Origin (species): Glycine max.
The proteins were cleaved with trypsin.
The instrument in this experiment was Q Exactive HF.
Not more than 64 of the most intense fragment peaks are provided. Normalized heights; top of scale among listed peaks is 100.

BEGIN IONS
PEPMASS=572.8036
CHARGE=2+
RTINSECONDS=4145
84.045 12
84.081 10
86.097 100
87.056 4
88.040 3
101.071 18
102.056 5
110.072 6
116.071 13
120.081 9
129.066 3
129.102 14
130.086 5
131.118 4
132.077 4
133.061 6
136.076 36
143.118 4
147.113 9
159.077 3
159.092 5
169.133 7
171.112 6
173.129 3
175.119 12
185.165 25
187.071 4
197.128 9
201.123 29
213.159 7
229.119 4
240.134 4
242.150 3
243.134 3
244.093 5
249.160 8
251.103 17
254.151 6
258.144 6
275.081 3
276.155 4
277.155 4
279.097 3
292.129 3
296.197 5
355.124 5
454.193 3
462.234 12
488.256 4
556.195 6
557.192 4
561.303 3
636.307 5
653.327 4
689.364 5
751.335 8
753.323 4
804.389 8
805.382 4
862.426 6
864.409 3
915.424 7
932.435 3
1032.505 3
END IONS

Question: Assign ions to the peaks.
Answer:
84.045 imm E-H2O
84.081 imm K-NH3
86.097 imm L/I
88.040 imm D
101.071 imm Q
102.056 imm E
129.102 y1-H2O
130.086 y1-NH3
147.113 y1
159.092 imm W
185.165 a2
213.159 b2
244.093 int(DGA)
258.144 y2-H2O
276.155 y2
462.234 y3
561.303 y4
689.364 y6
804.389 y7
915.424 y8-NH3

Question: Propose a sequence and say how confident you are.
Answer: VLQDGAVWEK
Conf.: 99%

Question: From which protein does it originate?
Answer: Oxygen-dependent coproporphyrinogen-III oxidase, chloroplastic (CPX, P35055), residues 124 to 133.